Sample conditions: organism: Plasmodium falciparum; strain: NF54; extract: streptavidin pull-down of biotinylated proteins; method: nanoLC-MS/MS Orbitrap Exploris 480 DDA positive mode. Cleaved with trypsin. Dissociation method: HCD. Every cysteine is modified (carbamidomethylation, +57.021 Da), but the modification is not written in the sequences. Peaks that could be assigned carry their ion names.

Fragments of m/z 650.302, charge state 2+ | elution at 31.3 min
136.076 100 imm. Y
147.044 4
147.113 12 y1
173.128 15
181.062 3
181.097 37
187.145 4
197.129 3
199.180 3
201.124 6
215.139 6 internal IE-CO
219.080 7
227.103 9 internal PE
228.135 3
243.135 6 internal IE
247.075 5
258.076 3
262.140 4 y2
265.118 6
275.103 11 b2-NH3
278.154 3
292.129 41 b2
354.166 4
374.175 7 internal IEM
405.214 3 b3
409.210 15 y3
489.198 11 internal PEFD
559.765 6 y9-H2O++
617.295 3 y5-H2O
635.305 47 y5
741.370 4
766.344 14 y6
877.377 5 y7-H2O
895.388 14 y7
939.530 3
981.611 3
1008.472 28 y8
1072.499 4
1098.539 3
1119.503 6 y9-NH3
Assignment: YQIEMPEFDK (99%)
Modifications: none; Elemental formula: C59H86N12O19S; Monoisotopic mass: 1298.5853 Da; Bond coverage: 7 of 9; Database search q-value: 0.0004; Observed mass: 1298.589 Da